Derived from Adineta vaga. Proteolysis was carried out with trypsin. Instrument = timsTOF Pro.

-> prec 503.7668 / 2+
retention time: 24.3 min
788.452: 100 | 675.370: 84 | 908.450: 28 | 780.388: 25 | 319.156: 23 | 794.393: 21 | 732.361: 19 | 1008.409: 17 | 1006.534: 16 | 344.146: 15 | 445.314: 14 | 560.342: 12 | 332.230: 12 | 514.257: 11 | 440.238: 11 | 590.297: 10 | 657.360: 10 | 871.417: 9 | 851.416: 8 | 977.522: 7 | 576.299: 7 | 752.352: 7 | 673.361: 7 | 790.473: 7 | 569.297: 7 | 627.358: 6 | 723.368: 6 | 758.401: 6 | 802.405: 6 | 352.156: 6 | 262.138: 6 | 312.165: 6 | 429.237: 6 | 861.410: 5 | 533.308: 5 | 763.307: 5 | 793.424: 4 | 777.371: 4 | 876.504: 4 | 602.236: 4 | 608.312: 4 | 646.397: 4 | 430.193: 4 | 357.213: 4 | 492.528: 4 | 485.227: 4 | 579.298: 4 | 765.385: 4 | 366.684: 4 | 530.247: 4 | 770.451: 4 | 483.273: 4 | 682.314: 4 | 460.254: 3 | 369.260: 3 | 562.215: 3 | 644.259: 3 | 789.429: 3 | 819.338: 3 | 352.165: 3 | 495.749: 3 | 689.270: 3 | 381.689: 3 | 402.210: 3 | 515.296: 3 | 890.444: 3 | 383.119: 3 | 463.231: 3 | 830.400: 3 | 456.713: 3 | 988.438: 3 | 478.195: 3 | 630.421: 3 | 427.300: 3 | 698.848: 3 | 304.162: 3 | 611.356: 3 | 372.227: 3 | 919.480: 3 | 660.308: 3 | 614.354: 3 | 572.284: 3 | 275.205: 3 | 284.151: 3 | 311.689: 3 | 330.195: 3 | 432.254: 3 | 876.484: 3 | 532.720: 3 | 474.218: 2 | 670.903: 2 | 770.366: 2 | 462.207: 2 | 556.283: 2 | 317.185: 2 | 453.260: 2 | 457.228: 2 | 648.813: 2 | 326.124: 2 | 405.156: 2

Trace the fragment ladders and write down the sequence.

The precursor is at m/z 503.7668, its charge is 2+, and its neutral mass is 1005.519 Da.

y series, reading in from the C-terminus, initial value water plus a proton (19.018):
y2 275.205: +256.187 = possibly K + K
y3 332.230: +57.025 = G
y4 445.314: +113.084 = L/I
y5 560.342: +115.028 = D
y6 675.370: +115.028 = D
y7 788.452: +113.082 = L/I
y8 919.480: +131.028 = M
Beyond the last y ion, up to the whole peptide (MH+): 87.05 = S

That gives SMLDDLG{256.187}; these steps do not settle the rest. Each L may be isoleucine.

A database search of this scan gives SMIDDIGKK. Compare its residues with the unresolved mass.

- KK: calculated 256.190, observed 256.187
Calculated mass 1005.516 Da; observed 1005.519 Da.

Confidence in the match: firm
Assigned peaks: 275.205 = y2, 332.230 = y3, 445.314 = y4, 560.342 = y5, 675.370 = y6, 788.452 = y7, 919.480 = y8, 460.254 = y8^2, 562.215 = b5, 657.360 = y6-18, 770.451 = y7-18, 344.146 = IDD internal, 457.228 = IDDI internal